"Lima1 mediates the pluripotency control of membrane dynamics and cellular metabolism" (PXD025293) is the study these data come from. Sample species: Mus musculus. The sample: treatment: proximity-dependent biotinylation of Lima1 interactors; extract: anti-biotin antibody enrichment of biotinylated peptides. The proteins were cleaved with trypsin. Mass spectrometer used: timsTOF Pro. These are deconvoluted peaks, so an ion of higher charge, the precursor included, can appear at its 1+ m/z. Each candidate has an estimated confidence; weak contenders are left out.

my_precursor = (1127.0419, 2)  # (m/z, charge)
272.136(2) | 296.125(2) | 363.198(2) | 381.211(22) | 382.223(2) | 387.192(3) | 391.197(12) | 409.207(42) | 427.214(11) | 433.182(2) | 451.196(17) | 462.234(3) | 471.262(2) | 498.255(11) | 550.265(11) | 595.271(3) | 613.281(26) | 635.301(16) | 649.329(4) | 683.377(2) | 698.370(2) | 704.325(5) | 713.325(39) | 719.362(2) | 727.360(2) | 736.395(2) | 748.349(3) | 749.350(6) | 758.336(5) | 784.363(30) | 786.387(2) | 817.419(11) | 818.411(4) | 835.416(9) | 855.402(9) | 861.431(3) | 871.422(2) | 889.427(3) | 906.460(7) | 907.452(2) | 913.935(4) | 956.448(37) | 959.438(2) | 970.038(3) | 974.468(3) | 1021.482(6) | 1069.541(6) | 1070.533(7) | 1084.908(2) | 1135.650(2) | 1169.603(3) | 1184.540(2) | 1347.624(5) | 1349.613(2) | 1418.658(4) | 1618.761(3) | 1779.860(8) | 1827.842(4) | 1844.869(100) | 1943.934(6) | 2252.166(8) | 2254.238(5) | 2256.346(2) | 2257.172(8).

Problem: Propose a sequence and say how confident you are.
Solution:
#1 (pyro)-QPTVPESLADYITAAYVEM(ox)R [very strong, 99%]

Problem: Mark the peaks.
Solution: a4 (381.211), b4-H2O (391.197), b4 (409.207), int(TVPE) (427.214), y3-H2O (433.182), y3 (451.196), int(PESLA) (498.255), y4 (550.265), int(PESLAD) (613.281), b6 (635.301), y5-CH4SO (649.329), b7-H2O (704.325), y5 (713.325), y6 (784.363), b8 (835.416), y7 (855.402), b9-NH3 (889.427), b9 (906.460), y16-H2O 2+ (913.935), y8 (956.448), b10 (1021.482), y9 (1069.541), b11 (1184.540), y11 (1347.624), y12 (1418.658), y14 (1618.761), y16-NH3 (1827.842), y16 (1844.869), y17 (1943.934)

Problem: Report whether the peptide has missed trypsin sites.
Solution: There are none.

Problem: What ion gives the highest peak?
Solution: Assignment for m/z 1844.869: y16, i.e. the last 16 residues (PESLADYITAAYVEMR), charge 1+.